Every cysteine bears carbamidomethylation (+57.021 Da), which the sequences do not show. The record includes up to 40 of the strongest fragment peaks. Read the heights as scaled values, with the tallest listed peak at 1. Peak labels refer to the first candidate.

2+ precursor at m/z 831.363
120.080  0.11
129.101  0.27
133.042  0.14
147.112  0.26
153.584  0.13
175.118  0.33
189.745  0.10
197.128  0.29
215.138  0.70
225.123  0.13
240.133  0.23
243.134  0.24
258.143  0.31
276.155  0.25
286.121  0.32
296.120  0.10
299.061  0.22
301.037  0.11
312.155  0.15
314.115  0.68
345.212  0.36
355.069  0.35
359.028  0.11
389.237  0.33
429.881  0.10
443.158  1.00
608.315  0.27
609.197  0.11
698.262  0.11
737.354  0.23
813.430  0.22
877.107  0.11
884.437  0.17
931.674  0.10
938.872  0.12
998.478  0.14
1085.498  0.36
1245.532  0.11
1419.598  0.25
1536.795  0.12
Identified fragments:
ion	m/z
y1 +R	175.12
y5	608.32
y6 +E	737.35
y7 +F	884.44
y8 +N	998.48
y9 +S	1085.50
y10 +C	1245.53
y12 +SS	1419.60
b2 +EI	243.13
b2-H2O	225.12
b3-H2O	312.16
a2	215.14
immonium F	120.08
immonium C(cam)	133.04
Putative IDs: {"EISSCSNFESFQAR": 0.99}
Formula: C69H104N20O26S
Protein match: Serine--tRNA ligase (serS, A0A0K2GAW0)

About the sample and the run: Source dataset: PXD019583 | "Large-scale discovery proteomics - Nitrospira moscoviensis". The biological material was derived from Nitrospira moscoviensis. The sample: run type: fraction series; strain: M-1; genome: NZ_CP011801.1; material: cells; medium: NOB mineral salts medium with nitrite; setting: membrane bioreactor, steady state; extract: soluble protein fraction, high pH reversed-phase fractionated; fraction: high pH fraction 3. The sample was digested using trypsin. Recorded on Q Exactive.